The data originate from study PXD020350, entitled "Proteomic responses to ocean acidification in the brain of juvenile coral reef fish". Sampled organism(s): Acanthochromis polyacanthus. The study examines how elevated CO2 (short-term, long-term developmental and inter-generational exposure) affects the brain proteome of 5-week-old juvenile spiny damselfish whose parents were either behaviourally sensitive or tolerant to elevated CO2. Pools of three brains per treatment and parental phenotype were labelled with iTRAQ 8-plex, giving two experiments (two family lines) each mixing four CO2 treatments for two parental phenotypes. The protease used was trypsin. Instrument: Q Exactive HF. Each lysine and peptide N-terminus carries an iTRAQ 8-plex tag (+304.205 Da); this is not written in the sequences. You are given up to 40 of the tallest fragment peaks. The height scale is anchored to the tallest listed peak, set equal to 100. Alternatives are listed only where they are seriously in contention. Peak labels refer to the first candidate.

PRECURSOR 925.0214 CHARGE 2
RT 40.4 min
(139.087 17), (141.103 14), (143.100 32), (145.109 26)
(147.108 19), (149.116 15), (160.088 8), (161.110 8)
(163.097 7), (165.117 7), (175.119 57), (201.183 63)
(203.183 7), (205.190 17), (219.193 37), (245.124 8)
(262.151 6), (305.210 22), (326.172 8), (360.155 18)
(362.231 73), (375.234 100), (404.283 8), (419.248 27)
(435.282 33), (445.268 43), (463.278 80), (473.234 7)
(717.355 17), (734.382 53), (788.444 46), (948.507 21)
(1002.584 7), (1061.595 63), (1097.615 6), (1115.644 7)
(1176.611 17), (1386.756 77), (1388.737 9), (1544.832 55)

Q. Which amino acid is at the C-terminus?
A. That is arginine (R).

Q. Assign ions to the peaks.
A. 175.119 -> y1 +R; 262.151 -> y2 +S; 375.234 -> y3 +L; 734.382 -> y6 +PFD; 948.507 -> y8 +TL; 1061.595 -> y9 +I; 1176.611 -> y10 +D; 1386.756 -> y12 +PL; 362.231 -> b1 +G; 463.278 -> b2 +T; 788.444 -> b5 +PLD; 1002.584 -> b7 +IT; 1115.644 -> b8 +L; 245.124 -> y2-NH3; 473.234 -> y4-NH3; 717.355 -> y6-NH3; 445.268 -> b2-H2O; 435.282 -> a2; 326.172 -> internal PLD; 360.155 -> internal PFD; 305.210 -> tag ion

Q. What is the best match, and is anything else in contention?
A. GTPLDITLPFDLSR, 99%